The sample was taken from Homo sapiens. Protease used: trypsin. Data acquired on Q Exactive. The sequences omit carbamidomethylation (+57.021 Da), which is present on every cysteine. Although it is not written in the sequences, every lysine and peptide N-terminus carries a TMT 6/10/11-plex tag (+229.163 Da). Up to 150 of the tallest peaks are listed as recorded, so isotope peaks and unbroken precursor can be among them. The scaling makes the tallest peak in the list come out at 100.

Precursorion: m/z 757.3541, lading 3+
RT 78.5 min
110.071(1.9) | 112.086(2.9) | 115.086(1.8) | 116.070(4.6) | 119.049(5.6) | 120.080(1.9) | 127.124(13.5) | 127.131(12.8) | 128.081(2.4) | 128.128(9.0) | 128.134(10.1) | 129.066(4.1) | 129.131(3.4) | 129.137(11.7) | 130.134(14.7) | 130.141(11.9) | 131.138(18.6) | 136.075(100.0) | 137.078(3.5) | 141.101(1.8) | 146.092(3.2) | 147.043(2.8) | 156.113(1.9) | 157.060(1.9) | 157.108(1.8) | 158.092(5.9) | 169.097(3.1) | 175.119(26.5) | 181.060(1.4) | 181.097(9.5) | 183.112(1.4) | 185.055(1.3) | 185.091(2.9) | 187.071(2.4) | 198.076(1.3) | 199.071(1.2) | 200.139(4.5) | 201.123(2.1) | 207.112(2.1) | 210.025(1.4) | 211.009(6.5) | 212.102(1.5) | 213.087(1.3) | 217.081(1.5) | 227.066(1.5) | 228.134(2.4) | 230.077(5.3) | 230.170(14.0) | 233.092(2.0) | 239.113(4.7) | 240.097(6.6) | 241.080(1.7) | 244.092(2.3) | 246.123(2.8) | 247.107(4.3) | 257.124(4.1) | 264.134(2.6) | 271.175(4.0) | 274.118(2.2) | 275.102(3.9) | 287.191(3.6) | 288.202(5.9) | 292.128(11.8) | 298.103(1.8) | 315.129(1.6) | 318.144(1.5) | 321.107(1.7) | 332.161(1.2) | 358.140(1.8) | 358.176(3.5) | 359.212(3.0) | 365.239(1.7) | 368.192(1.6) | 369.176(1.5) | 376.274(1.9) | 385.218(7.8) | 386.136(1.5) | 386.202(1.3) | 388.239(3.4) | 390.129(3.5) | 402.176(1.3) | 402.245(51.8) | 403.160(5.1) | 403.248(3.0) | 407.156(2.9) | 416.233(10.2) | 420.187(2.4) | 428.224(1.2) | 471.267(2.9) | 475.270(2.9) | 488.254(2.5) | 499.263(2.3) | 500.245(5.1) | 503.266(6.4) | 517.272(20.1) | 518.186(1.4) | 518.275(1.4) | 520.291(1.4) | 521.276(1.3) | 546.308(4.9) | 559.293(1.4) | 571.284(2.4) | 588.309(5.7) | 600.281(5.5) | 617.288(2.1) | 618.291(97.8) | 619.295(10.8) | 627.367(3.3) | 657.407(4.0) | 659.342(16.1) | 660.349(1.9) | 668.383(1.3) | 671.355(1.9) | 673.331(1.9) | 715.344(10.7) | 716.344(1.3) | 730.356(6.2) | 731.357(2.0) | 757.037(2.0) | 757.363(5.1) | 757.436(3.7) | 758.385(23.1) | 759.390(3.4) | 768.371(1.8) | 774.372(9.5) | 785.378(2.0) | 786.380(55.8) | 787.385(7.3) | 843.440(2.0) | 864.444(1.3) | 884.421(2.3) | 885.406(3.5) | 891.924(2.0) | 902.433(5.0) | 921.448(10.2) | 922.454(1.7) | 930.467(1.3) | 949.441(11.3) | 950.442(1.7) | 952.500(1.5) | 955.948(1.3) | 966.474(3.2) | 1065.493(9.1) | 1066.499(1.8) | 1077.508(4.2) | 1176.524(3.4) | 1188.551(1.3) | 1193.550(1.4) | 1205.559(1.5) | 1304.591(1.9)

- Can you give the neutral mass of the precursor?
  2269.040 Da, the result of (m/z minus 1.00728) times 3.

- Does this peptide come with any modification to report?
  Yes. To report: deamidation on N15.

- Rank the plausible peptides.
  GESDPAYQQYQDAAN(+0.98)NLR - very high, 99%

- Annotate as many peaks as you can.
  136.075 imm(Y) | 618.291 b(4) | 786.380 b(6) | 402.245 y(3) | 175.119 y(1) | 758.385 a(6) | 517.272 y(4) | 131.138 tag reporter | 659.342 y(6) | 130.134 tag reporter | 230.170 cleaved tag | 127.124 tag reporter | 127.131 tag reporter | 130.141 tag reporter | 292.128 int YQ | 129.137 tag reporter | 949.441 b(7) | 619.295 b(4) 13C | 715.344 b(5) | 416.233 b(2) | 921.448 a(7) | 128.134 tag reporter | 774.372 y(7) | 1065.493 y(9) | 128.128 tag reporter | 385.218 y(3)-NH3 | 787.385 b(6) 13C | 503.266 b(3) | 158.092 y(1)-NH3 | 288.202 y(2) | 588.309 y(5) | 600.281 b(4)-H2O | 230.077 int N(+0.98)N | 500.245 y(4)-NH3 | 902.433 y(8) | 200.139 int NL-CO | 1077.508 b(8) | 257.124 int QQ | 271.175 y(2)-NH3 | 287.191 b(1) | 885.406 y(8)-NH3 | 137.078 imm(Y) 13C | 1176.524 y(10)-NH3 | 129.131 tag reporter | 388.239 a(2) | 759.390 a(6) 13C | 169.097 int PA | 403.248 y(3) 13C | 407.156 int YQD | 475.270 a(3) | 185.091 int DP-CO | 112.086 imm(R-NH3) | 264.134 int YQ-CO | 420.187 int YQQ | 571.284 y(5)-NH3 | 228.134 int NL | 187.071 int DA | 884.421 y(8)-H2O | 244.092 int QD | 499.263 y(4)-H2O | 660.349 y(6) 13C | 1304.591 y(11)-NH3 | 1066.499 y(9) 13C | 768.371 b(6)-H2O | 141.101 int PA-CO | 157.108 y(1)-H2O | 950.442 b(7) 13C | 922.454 a(7) 13C | 315.129 int QDA | 217.081 int ES | 1205.559 b(9) | 1193.550 y(10) | 518.275 y(4) 13C | 716.344 b(5) 13C | 213.087 int DP | 332.161 int PAY | 199.071 int ES-H2O

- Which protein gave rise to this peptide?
  Protein disulfide-isomerase A4 (PDIA4, P13667), residues 314 to 331.